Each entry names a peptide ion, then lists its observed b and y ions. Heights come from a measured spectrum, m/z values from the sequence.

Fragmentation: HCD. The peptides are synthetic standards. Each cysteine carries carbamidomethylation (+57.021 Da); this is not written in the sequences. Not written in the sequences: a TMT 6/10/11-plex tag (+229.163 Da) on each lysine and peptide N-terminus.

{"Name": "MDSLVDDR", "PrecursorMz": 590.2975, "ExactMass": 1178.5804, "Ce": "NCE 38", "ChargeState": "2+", "mz_values": [175.119, 290.146, 361.211, 405.173, 476.238, 563.270, 676.354, 704.357, 775.422, 819.384, 890.449, 1005.476], "intensity_values": [560, 1000, 70, 20, 170, 120, 140, 90, 50, 20, 190, 50], "ion": ["y1", "y2", "b1", "y3", "b2", "b3", "b4", "y6", "b5", "y7", "b6", "b7"]}

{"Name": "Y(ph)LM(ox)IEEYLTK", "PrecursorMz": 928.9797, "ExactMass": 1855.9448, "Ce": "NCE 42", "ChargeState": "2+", "mz_values": [376.276, 473.200, 477.323, 586.284, 590.407, 733.319, 753.471, 846.403, 882.513, 975.446, 1011.556, 1104.489, 1124.640], "intensity_values": [740, 1000, 570, 490, 280, 100, 230, 20, 130, 20, 130, 40, 80], "ion": ["y1", "b1", "y2", "b2", "y3", "b3", "y4", "b4", "y5", "b5", "y6", "b6", "y7"]}

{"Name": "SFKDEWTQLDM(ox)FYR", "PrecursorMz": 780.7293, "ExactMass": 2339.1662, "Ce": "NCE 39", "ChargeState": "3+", "mz_values": [175.119, 317.202, 338.182, 411.268, 464.271, 468.781, 485.251, 533.303, 626.342, 632.286, 676.866, 740.895, 797.438, 854.951, 936.555, 1065.598], "intensity_values": [530, 170, 110, 80, 60, 1000, 120, 480, 270, 70, 210, 330, 140, 400, 70, 50], "ion": ["y1", "b1", "y2", "b3^2", "b2", "b4^2", "y3", "b5^2", "b6^2", "y4", "b7^2", "b8^2", "b9^2", "b10^2", "b4", "b5"]}

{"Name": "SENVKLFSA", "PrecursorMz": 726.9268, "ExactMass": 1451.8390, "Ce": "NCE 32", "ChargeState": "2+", "mz_values": [177.087, 317.202, 446.245, 508.811, 560.288, 565.353, 638.887, 659.356, 682.403, 794.497, 893.566, 1007.609, 1016.614, 1136.651], "intensity_values": [10, 90, 150, 400, 90, 630, 1000, 120, 530, 120, 50, 90, 20, 50], "ion": ["y2", "b1", "b2", "b5^2", "b3", "b6^2", "b7^2", "b4", "b8^2", "y5", "y6", "y7", "b5", "y8"]}

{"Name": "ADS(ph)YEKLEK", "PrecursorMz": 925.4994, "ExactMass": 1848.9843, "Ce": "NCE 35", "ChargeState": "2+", "mz_values": [301.207, 376.276, 416.234, 488.334, 505.318, 618.402, 634.387, 717.886, 975.660, 1104.703, 1267.766], "intensity_values": [300, 710, 1000, 120, 290, 280, 150, 140, 220, 70, 140], "ion": ["b1", "y1", "b2", "y4^2", "y2", "y3", "y6^2", "y7^2", "y4", "y5", "y6"]}